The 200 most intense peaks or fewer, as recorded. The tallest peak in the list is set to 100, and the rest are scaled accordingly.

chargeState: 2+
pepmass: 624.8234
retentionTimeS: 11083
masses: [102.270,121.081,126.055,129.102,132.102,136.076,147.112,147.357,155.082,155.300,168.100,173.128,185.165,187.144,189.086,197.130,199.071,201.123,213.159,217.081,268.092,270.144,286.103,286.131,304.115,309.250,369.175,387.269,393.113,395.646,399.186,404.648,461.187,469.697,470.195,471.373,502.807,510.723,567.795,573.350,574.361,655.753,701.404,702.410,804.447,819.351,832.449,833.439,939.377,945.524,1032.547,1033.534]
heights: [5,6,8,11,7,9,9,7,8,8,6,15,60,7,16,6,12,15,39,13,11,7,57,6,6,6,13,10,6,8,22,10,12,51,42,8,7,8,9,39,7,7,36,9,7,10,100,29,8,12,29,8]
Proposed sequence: DTSIMQWRVI
Assignment confidence: 0.99
Modifications: none
Formula: C55H89N15O16S
Theoretical neutral mass: 1247.6332 Da
Precursor mass error: -0.8 ppm
Explained intensity: 50%
Organism: Homo sapiens
Fragment ions: 132.102: y1, 173.128: int. SI-28, 189.086: a2, 199.071: b2-18, 201.123: int. SI, 213.159: y2-18, 217.081: b2, 286.103: b3-18, 304.115: b3, 387.269: y3, 399.186: b4-18, 573.350: y4, 701.404: y5, 702.410: y5 13C, 832.449: y6, 945.524: y7, 1032.547: y8

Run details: This sample is of Homo sapiens origin. Sample conditions: material: colorectal tissue, microdissected cells (FFPE); clinical group: cancer. Precursors were fragmented using HCD.